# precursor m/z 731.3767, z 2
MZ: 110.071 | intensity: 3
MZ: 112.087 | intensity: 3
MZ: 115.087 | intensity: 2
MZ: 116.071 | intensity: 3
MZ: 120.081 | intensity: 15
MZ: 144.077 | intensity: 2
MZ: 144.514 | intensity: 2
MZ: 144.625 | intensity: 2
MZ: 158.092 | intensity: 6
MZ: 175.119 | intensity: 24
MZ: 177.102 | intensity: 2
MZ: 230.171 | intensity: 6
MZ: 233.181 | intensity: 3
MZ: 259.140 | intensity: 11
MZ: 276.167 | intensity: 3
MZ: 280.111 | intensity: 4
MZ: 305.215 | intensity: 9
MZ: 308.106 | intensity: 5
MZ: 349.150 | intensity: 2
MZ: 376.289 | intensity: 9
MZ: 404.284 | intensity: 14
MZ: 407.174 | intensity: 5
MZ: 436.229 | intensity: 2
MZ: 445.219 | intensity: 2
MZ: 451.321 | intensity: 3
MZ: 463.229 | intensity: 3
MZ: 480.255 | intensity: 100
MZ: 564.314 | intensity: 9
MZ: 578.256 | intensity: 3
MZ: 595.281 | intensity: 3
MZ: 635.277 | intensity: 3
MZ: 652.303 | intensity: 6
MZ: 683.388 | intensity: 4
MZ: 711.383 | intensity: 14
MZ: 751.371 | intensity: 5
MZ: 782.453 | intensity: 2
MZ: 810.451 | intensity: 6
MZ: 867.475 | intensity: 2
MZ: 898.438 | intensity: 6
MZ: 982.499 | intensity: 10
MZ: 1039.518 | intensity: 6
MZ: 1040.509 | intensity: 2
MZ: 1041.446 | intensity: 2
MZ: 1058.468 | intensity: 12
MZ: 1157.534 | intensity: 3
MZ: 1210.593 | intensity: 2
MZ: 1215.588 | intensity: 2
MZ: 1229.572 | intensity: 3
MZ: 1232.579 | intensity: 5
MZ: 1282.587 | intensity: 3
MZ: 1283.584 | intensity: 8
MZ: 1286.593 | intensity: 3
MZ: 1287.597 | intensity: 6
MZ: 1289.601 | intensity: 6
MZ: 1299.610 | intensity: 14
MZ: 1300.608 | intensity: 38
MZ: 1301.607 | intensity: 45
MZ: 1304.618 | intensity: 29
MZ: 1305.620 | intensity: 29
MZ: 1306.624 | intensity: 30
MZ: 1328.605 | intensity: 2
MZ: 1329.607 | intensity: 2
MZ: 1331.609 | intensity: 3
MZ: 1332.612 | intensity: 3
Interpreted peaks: 112.087 (imm. R-NH3) | 120.081 (imm. F) | 158.092 (y1-NH3) | 175.119 (y1) | 259.140 (y2-NH3) | 276.167 (y2) | 280.111 (internal C[Carbamidomethyl]F-CO) | 305.215 (intact tag) | 308.106 (internal C[Carbamidomethyl]F) | 376.289 (a1) | 404.284 (b1) | 407.174 (internal C[Carbamidomethyl]FV) | 463.229 (y4-NH3) | 480.255 (y4) | 564.314 (b2) | 578.256 (y5-NH3) | 595.281 (y5) | 635.277 (y6-NH3) | 652.303 (y6) | 683.388 (a3) | 711.383 (b3) | 751.371 (y7) | 782.453 (a4) | 810.451 (b4) | 867.475 (b5) | 898.438 (y8) | 982.499 (b6) | 1039.518 (b7) | 1041.446 (y9-NH3) | 1058.468 (y9)
Call: [TMTpro]-VC[Carbamidomethyl]FVGDGFTR
Est. probability: 99%
Runners-up: none
Modified residues: a TMTpro tag on the N-terminus and carbamidomethylation on C2 | Calculated monoisotopic mass: 1460.7407 Da | Intensity explained: 53% | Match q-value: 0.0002 | Protein: Ribosome biogenesis protein NSA2 homolog (NSA2, O95478) | Measured neutral mass: 1460.739 Da

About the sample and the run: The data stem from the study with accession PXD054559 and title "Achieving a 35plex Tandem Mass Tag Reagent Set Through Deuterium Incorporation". Sample: Homo sapiens. Conditions of this sample: material: cells. The protein sample was treated with trypsin for digestion. Precursor fragmentation: HCD.